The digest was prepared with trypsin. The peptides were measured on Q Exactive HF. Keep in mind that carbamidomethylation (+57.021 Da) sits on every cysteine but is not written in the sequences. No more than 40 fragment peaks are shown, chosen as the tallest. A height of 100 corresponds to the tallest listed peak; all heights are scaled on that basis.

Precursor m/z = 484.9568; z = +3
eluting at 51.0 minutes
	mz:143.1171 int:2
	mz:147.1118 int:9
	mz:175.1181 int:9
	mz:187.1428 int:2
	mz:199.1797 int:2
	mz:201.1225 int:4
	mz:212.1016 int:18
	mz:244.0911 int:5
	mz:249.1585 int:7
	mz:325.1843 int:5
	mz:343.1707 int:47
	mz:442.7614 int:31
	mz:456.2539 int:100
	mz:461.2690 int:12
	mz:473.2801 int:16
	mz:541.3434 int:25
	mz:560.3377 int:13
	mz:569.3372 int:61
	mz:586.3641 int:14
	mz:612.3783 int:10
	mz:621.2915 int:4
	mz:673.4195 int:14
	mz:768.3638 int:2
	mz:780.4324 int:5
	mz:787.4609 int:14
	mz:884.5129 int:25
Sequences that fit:
1) RADLIPNLVNTVK: very high
Modifications: none | Elemental formula: C64H113N19O19 | Error: +1.8 ppm | Bonds covered: 8 of 12 | Order not shown by the fragments: R1-D3, N10-V12
Assignments:
mz,ion
147.11,y1
201.12,int(TV)
212.10,int(PN)
325.18,b6-NH3^2+
343.17,b3
442.76,y8^2+
456.25,b4
461.27,y4
541.34,a5
560.34,y5
569.34,b5
673.42,y6
780.43,b7
787.46,y7
884.51,y8